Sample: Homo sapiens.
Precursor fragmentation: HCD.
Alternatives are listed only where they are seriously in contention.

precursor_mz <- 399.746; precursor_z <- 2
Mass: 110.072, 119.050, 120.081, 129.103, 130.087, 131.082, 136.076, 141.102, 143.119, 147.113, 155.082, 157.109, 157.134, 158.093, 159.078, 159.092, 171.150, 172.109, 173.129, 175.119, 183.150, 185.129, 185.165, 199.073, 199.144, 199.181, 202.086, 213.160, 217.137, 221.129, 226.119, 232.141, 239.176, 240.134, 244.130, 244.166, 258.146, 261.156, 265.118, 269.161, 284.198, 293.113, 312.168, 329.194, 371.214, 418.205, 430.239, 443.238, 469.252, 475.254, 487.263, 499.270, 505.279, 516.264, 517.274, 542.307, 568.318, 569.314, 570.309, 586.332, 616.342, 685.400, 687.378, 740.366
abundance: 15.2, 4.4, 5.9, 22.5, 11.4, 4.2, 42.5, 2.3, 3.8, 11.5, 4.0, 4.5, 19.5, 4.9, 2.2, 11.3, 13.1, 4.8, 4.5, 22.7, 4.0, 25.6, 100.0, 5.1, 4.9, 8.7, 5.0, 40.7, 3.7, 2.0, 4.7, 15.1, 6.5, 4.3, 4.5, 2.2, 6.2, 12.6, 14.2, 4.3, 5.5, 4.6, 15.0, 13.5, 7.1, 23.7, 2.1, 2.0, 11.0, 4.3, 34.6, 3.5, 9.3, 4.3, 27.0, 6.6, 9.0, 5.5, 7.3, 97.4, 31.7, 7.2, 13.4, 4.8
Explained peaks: 175.119 -> y1 | 232.141 -> y2 | 329.194 -> y3 | 430.239 -> y4 | 487.263 -> y5 | 586.332 -> y6 | 685.400 -> y7 | 213.160 -> b2 | 157.109 -> y1-H2O | 158.093 -> y1-NH3 | 312.168 -> y3-NH3 | 469.252 -> y5-H2O | 568.318 -> y6-H2O | 185.165 -> a2 | 131.082 -> int(GT-CO) | 155.082 -> int(PG) | 159.078 -> int(GT) | 171.150 -> int(VV-CO) | 199.144 -> int(VV) | 240.134 -> int(VGT-H2O) | 258.146 -> int(VGT)
Top candidate: IVVGTPGR
How sure: 0.99
Next best: none found
Explained intensity: 50%
Backbone bonds with an ion: 7 of 7
Neutral mass: 797.477 Da
Residues whose order the peaks leave open: none